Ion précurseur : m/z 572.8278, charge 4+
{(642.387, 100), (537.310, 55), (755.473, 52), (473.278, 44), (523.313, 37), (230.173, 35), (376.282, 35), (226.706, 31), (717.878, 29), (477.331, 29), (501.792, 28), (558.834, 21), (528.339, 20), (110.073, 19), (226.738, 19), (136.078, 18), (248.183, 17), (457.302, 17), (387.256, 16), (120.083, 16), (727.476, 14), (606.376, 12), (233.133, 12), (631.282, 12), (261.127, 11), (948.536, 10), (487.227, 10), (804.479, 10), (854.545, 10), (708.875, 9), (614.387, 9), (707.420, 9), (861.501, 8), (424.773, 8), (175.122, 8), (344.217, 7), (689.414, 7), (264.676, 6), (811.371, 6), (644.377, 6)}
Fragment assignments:
imm Y	136.078
tag ion	230.173
internal PY-CO	233.133
internal PY	261.127
b1	344.217
y1	376.282
b2	457.302
y2	477.331
internal PPYE	487.227
b3	528.339
y3	606.376
a4	614.387
internal PPYESG	631.282
b4	642.387
y4-H2O	689.414
y4	707.420
y11-H2O^2	708.875
y11^2	717.878
a5	727.476
b5	755.473
y5	804.479
b6	854.545
y6	861.501
y7	948.536
Peptide: (+229.16)-NIANLVPPYESGPTETK(+229.16) (confidence 99%)
Chemical formula: C97[13C]8H168N22[15N]2O32 | Calculated mass: 2287.2466 Da | Mass error: +15.5 ppm | Explained intensity: 59% | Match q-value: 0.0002 | Neutral mass: 2287.282 Da | Residues the ladder does not order: P7-E10

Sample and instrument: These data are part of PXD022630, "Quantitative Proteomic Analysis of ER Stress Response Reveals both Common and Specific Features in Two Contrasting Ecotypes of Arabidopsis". The material is from Arabidopsis thaliana. Sample details: material: whole seedlings. Digestion: trypsin. Data were collected with HCD fragmentation on Q Exactive.